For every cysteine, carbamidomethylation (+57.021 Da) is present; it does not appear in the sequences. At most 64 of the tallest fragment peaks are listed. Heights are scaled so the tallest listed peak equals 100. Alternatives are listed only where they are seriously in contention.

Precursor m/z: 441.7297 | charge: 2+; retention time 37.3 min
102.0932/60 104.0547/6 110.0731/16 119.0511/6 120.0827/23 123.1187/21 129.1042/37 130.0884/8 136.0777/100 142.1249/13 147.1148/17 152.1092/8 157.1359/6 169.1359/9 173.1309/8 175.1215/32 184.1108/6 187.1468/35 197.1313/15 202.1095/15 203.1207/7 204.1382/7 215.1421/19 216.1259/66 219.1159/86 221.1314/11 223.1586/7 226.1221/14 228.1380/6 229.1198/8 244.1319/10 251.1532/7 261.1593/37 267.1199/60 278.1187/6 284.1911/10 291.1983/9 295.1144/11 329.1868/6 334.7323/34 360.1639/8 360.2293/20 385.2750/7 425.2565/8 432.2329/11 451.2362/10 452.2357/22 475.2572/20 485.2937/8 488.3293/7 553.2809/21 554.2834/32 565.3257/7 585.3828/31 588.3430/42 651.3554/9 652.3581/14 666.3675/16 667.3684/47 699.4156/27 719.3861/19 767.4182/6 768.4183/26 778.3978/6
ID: YMIDVNK (0.99)
Elemental formula: C39H63N9O12S; Calculated monoisotopic mass: 881.4317 Da; Backbone bonds with an ion: 6 of 6; Protein: TPM domain-containing protein (BTBSAS_190034, A0A1D2K643); Location: 56-62; Residues the ladder does not order: none
Interpreted peaks: 104.0547 immonium M; 129.1042 y1-H2O+; 130.0884 y1-NH3+; 136.0777 immonium Y; 147.1148 y1+; 244.1319 y2-NH3+; 261.1593 y2+; 267.1199 a2+; 295.1144 b2+; 360.1639 MID internal; 360.2293 y3+; 475.2572 y4+; 588.3430 y5+; 719.3861 y6+

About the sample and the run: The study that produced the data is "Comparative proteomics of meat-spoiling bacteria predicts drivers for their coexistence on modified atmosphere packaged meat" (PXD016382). The sample: material: bacterial cells; medium: meat simulation medium; time: exponential growth phase. Protein digestion was performed with trypsin. Measured on Q Exactive HF-X (HCD).